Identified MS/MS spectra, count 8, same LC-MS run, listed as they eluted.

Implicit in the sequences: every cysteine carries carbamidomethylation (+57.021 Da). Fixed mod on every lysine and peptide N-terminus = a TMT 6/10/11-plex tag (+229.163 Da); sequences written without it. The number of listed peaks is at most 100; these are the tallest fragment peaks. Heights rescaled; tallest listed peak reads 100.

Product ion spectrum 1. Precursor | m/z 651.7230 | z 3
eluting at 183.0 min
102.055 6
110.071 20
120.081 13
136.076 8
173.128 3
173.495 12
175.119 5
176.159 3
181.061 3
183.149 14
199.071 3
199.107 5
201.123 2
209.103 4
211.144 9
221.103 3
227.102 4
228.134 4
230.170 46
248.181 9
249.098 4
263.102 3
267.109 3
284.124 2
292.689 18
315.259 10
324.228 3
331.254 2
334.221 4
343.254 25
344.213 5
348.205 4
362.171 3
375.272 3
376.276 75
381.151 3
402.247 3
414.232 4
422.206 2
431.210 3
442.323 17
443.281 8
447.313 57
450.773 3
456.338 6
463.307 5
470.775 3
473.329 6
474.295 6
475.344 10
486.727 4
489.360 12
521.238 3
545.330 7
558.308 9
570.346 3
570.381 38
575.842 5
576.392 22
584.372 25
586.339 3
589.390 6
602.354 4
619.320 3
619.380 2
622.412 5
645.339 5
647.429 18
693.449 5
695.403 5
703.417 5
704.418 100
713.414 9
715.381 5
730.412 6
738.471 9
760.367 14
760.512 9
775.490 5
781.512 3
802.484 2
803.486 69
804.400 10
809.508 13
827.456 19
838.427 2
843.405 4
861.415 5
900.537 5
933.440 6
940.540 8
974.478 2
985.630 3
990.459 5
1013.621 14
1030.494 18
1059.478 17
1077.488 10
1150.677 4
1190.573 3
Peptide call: LVFDVPLLNEHAK
Posterior probability: 99%
Modified residues: only the fixed ones
Calculated monoisotopic mass: 1952.1501 Da
Explained intensity: 60%
Interpreted peaks: [(704.418, "b4"), (376.276, "y1"), (803.486, "b5"), (447.313, "y2"), (230.170, "tag ion"), (584.372, "y3"), (343.254, "b1"), (110.071, "Imm-H"), (827.456, "y5"), (292.689, "y3++"), (442.323, "b2"), (183.149, "int PL-CO"), (1013.621, "b7"), (120.081, "Imm-F"), (315.259, "a1"), (713.414, "y4"), (211.144, "int PL"), (940.540, "y6"), (589.390, "b3"), (102.055, "Imm-E"), (775.490, "a5"), (900.537, "b6"), (575.842, "y8++"), (695.403, "y4-H2O"), (1150.677, "y8"), (249.098, "int EH-H2O"), (348.205, "y4-H2O++"), (228.134, "int LN"), (414.232, "y5++"), (209.103, "int HA"), (470.775, "y6++"), (263.102, "int FD"), (267.109, "int EH"), (985.630, "a7"), (362.171, "int VFD"), (324.228, "int PLL"), (381.151, "int NEH")]

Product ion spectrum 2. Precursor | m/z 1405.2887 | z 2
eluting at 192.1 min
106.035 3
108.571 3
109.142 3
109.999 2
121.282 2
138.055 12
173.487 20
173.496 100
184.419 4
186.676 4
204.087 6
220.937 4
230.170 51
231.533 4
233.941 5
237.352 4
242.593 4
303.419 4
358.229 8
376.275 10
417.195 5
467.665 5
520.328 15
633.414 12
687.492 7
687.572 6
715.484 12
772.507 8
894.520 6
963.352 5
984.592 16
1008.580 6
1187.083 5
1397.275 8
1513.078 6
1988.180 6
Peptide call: QKGPDFLVTEVENGGFLGSK
Posterior probability: 90%
Modified residues: only the fixed ones
Calculated monoisotopic mass: 2808.5630 Da
Explained intensity: 40%
Interpreted peaks: [(230.170, "tag ion"), (984.592, "b5"), (520.328, "y3"), (633.414, "y4"), (715.484, "b2"), (376.275, "y1"), (772.507, "b3"), (358.229, "b1"), (687.492, "a2"), (1008.580, "y8"), (894.520, "y7")]

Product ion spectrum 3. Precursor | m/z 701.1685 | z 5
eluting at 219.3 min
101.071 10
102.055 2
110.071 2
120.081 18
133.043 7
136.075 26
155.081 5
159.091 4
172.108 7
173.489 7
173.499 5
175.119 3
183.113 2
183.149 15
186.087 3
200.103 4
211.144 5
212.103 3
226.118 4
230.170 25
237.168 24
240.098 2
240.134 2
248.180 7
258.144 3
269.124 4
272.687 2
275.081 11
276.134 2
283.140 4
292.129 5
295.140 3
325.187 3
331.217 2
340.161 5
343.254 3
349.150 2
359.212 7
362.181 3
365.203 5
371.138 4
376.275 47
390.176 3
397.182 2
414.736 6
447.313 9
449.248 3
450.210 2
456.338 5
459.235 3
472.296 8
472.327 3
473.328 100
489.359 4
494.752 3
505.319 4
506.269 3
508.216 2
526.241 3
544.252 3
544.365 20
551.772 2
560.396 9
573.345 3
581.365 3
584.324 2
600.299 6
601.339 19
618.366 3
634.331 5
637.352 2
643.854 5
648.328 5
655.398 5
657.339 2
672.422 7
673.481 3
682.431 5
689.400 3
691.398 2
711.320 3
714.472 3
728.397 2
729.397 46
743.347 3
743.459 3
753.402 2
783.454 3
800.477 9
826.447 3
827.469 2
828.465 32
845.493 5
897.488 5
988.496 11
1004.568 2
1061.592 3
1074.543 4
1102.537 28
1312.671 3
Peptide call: ELEQVCNPIISGLYQGAGGPGAGGFGAQAPK
Posterior probability: 99%
Modified residues: only the fixed ones
Calculated monoisotopic mass: 3500.8128 Da
Explained intensity: 75%
Interpreted peaks: [(473.328, "y2"), (376.275, "y1"), (729.397, "b4"), (828.465, "b5"), (1102.537, "b7"), (136.075, "Imm-Y"), (230.170, "tag ion"), (237.168, "y2++"), (544.365, "y3"), (601.339, "b3"), (120.081, "Imm-F"), (183.149, "int PI-CO"), (275.081, "int CN"), (988.496, "b6"), (101.071, "Imm-Q"), (800.477, "y6"), (472.296, "b2"), (133.043, "Imm-C(cam)"), (172.108, "int AQ-CO"), (359.212, "b1"), (672.422, "y4"), (155.081, "int GP"), (655.398, "y4-NH3"), (340.161, "int PGAGG"), (211.144, "int PI"), (292.129, "int YQ"), (643.854, "y12++"), (1074.543, "a7"), (200.103, "int AQ"), (226.118, "int PGA"), (269.124, "int GGPG"), (283.140, "int AGGP"), (1061.592, "y9"), (212.103, "int NP"), (186.087, "int QG"), (325.187, "int NPI"), (581.365, "int PIISGL"), (743.459, "y5"), (783.454, "y6-NH3"), (258.144, "int ISG"), (1312.671, "b9"), (573.345, "a3"), (102.055, "Imm-E"), (349.150, "int YQG"), (240.134, "int ISG-H2O"), (1004.568, "y8"), (331.217, "a1"), (272.687, "y3++"), (276.134, "int FGA")]

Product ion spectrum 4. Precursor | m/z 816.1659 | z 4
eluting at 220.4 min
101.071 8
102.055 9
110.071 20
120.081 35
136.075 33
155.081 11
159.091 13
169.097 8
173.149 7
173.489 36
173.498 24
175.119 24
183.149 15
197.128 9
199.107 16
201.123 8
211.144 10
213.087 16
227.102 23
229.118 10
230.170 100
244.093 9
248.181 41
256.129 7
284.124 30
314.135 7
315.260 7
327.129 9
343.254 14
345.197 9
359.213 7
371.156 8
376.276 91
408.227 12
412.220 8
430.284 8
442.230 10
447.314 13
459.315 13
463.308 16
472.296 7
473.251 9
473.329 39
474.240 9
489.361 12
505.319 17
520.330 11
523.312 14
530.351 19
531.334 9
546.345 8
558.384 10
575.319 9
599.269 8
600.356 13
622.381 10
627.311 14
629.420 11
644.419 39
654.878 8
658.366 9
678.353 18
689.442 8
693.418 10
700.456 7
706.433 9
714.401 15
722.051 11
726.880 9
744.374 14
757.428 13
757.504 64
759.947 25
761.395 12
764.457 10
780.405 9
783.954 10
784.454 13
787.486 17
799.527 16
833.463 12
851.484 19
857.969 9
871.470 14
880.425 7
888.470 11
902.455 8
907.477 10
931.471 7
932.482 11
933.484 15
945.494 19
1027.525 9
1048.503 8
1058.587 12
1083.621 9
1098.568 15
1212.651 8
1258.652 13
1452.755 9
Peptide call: ELQNTPDAIPESGVEPPPLDTAWVEATR
Posterior probability: 90%
Modified residues: only the fixed ones
Calculated monoisotopic mass: 3260.6404 Da
Explained intensity: 21%
Interpreted peaks: [(230.170, "tag ion"), (175.119, "y1"), (678.353, "y12++"), (714.401, "b4"), (1098.568, "b8"), (933.484, "y8"), (744.374, "y6-NH3"), (600.356, "b3"), (1258.652, "y11"), (159.091, "Imm-W"), (761.395, "y6"), (102.055, "Imm-E"), (1452.755, "y13"), (1027.525, "b7"), (575.319, "y5"), (726.880, "y13++"), (1048.503, "y9"), (101.071, "Imm-Q"), (359.213, "b1"), (472.296, "b2")]

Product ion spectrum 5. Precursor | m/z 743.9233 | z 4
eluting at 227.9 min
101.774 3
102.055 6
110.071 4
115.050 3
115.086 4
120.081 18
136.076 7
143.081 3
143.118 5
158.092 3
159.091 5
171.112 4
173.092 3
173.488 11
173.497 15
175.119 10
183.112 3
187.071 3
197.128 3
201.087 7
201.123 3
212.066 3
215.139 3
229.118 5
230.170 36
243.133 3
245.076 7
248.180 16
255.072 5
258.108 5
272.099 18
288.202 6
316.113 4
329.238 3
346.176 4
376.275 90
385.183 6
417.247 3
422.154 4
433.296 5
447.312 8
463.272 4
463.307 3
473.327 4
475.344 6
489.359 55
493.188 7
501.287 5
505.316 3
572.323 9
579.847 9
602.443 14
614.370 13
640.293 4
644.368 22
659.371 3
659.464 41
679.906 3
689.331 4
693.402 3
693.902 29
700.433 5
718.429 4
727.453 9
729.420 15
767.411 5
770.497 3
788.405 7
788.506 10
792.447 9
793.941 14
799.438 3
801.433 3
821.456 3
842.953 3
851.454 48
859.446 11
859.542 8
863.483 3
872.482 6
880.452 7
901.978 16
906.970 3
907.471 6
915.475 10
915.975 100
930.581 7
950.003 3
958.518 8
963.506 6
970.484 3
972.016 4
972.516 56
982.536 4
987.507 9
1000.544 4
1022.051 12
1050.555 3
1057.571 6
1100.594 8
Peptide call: NLDTQKEVAEDELVAAEGLLK
Posterior probability: 99%
Modified residues: only the fixed ones
Calculated monoisotopic mass: 2971.6686 Da
Explained intensity: 64%
Interpreted peaks: [(915.975, "b12++"), (376.275, "y1"), (972.516, "b13++"), (489.359, "y2"), (851.454, "b11++"), (659.464, "y4"), (230.170, "tag ion"), (693.902, "b8++"), (644.368, "b7++"), (729.420, "b9++"), (793.941, "b10++"), (602.443, "y3"), (1022.051, "b14++"), (788.506, "y5"), (572.323, "b3"), (579.847, "b6++"), (859.542, "y6"), (930.581, "y7"), (245.076, "int ED"), (201.087, "int AE"), (102.055, "Imm-E"), (963.506, "b13-H2O++"), (1057.571, "b15++"), (907.471, "b12-NH3++"), (229.118, "int LD"), (258.108, "int AEG"), (143.118, "int VA-CO"), (115.086, "int AA-CO"), (171.112, "int VA"), (316.113, "int AED"), (770.497, "y5-H2O"), (906.970, "b12-H2O++"), (187.071, "int EG"), (243.133, "int EL"), (173.092, "int AE-CO"), (215.139, "int EL-CO"), (801.433, "b5"), (201.123, "int LD-CO"), (143.081, "int AA")]

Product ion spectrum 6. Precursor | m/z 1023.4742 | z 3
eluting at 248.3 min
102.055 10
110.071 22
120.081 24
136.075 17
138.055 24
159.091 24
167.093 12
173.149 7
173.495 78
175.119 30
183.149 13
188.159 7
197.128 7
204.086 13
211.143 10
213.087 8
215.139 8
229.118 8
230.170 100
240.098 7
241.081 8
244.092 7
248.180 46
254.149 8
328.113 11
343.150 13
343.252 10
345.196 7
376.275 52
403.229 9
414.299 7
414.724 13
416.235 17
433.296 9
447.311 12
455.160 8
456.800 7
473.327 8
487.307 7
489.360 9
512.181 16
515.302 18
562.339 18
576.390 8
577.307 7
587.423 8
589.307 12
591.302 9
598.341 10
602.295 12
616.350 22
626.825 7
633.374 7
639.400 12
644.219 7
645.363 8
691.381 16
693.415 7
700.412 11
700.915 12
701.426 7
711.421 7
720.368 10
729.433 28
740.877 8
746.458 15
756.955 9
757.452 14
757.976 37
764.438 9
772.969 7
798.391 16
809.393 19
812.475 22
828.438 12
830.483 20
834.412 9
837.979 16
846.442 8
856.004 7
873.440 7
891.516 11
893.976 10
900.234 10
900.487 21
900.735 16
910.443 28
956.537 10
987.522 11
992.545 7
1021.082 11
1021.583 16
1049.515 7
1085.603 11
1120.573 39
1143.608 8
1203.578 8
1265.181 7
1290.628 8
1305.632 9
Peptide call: DAVTLTWCEPDDDGGSPITGYWVER
Posterior probability: 99%
Modified residues: only the fixed ones
Calculated monoisotopic mass: 3067.4072 Da
Explained intensity: 32%
Interpreted peaks: [(230.170, "tag ion"), (1120.573, "y9"), (175.119, "y1"), (729.433, "b5"), (910.443, "y7"), (159.091, "Imm-W"), (812.475, "b6-H2O"), (616.350, "b4"), (830.483, "b6"), (809.393, "y6"), (515.302, "b3"), (136.075, "Imm-Y"), (416.235, "b2"), (589.307, "y4"), (328.113, "int PDD"), (102.055, "Imm-E"), (598.341, "b4-H2O"), (403.229, "y3"), (1305.632, "b9"), (487.307, "a3"), (345.196, "b1"), (711.421, "b5-H2O")]

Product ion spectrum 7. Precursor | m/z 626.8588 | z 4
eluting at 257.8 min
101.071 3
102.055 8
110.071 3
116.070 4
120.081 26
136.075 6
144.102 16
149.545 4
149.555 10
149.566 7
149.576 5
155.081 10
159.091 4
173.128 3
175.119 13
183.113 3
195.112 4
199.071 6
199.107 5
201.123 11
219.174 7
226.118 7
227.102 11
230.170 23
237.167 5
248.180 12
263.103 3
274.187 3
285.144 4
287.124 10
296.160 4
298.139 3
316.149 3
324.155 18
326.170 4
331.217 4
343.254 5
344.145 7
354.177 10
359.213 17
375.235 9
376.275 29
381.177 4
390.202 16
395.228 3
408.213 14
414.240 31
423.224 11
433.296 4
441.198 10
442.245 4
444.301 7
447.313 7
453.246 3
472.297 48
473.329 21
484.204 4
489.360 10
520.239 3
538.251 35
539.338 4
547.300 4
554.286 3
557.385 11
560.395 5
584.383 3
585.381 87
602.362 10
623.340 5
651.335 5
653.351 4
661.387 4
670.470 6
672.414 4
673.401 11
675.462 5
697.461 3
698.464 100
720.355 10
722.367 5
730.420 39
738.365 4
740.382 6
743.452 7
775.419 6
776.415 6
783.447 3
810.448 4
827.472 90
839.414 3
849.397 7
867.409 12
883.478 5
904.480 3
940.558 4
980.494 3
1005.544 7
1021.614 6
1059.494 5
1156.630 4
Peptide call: ELIIPPEVDLSEIPGAQVTVR
Posterior probability: 99%
Modified residues: only the fixed ones
Calculated monoisotopic mass: 2503.4100 Da
Explained intensity: 64%
Interpreted peaks: [(698.464, "b4"), (827.472, "y8"), (585.381, "b3"), (472.297, "b2"), (730.420, "y7"), (538.251, "int PPEVD"), (414.240, "y8++"), (230.170, "tag ion"), (324.155, "int PPE"), (359.213, "b1"), (175.119, "y1"), (423.224, "int PPEV"), (557.385, "a3"), (227.102, "int PE"), (201.123, "int LS"), (673.401, "y6"), (354.177, "int PGAQ"), (602.362, "y5"), (441.198, "int PEVD"), (155.081, "int PG"), (375.235, "y3"), (102.055, "Imm-E"), (444.301, "a2"), (226.118, "int PGA"), (344.145, "int EVD"), (670.470, "a4"), (1021.614, "b7"), (199.107, "int PE-CO"), (651.335, "int PPEVDL"), (940.558, "y9"), (331.217, "a1"), (326.170, "int PEV"), (1156.630, "y11"), (810.448, "y8-NH3"), (195.112, "int PP"), (298.139, "int DLS-H2O"), (173.128, "int LS-CO"), (554.286, "int PEVDL"), (101.071, "Imm-Q"), (183.113, "int LS-H2O"), (274.187, "y2"), (316.149, "int DLS"), (453.246, "int PGAQV")]

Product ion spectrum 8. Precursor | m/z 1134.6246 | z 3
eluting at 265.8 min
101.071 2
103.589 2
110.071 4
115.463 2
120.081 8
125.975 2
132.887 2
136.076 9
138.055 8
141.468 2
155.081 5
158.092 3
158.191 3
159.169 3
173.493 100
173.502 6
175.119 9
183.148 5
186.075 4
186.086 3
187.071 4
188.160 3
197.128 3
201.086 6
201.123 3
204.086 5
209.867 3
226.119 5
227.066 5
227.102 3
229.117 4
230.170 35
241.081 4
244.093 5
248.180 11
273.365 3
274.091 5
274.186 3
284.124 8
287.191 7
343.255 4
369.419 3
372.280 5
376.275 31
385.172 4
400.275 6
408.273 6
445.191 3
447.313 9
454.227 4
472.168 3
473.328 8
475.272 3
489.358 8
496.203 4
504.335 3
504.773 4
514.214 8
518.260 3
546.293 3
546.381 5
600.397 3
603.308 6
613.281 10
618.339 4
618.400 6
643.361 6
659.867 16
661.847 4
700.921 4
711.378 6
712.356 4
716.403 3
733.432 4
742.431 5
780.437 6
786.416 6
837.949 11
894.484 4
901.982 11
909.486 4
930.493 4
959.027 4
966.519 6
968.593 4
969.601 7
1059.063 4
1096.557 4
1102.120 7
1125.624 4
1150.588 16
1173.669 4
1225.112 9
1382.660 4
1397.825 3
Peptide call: KLDGETTDLQDQIAELQAQIDELK
Posterior probability: 90%
Modified residues: only the fixed ones
Calculated monoisotopic mass: 3400.8546 Da
Explained intensity: 23%
Interpreted peaks: [(230.170, "tag ion"), (376.275, "y1"), (659.867, "b8++"), (901.982, "b12++"), (837.949, "b11++"), (489.358, "y2"), (408.273, "b3++"), (618.400, "y3"), (780.437, "b10++"), (1173.669, "y8"), (733.432, "y4"), (600.397, "y3-H2O"), (716.403, "b9++"), (101.071, "Imm-Q")]

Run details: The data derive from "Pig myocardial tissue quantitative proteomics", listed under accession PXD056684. This sample is of Sus scrofa domesticus origin. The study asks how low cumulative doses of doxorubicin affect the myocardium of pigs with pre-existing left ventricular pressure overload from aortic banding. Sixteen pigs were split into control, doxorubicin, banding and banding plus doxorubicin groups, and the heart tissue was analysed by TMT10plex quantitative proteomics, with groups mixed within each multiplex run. Recorded for this sample: strain: Large White; material: myocardial tissue. Protease for the digest: trypsin. Tandem mass spectra were obtained on Orbitrap Fusion by means of HCD fragmentation.